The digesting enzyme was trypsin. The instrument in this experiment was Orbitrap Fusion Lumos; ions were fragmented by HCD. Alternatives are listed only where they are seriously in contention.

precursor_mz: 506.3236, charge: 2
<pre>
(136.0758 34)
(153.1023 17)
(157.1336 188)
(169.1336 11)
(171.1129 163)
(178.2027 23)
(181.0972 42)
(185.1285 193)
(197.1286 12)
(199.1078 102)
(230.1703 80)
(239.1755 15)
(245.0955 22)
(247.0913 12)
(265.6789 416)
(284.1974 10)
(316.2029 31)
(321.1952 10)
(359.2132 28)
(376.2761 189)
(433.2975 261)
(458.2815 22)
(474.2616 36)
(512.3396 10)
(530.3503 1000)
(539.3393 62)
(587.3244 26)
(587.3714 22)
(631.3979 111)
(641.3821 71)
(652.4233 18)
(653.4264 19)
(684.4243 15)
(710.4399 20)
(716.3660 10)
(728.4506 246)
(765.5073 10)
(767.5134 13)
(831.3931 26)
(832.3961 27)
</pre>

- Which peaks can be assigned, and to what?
  157.1336 [a2], 169.1336 [int VP-CO], 171.1129 [int PT-CO], 181.0972 [int PT-H2O], 185.1285 [b2], 197.1286 [int VP], 199.1078 [int PT], 230.1703 [tag ion], 284.1974 [b3], 316.2029 [y4++], 376.2761 [y1], 433.2975 [y2], 512.3396 [y3-H2O], 530.3503 [y3], 631.3979 [y4], 710.4399 [y5-H2O], 728.4506 [y5]

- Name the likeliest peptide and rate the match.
  ALVPTPGK(tmt) (99%)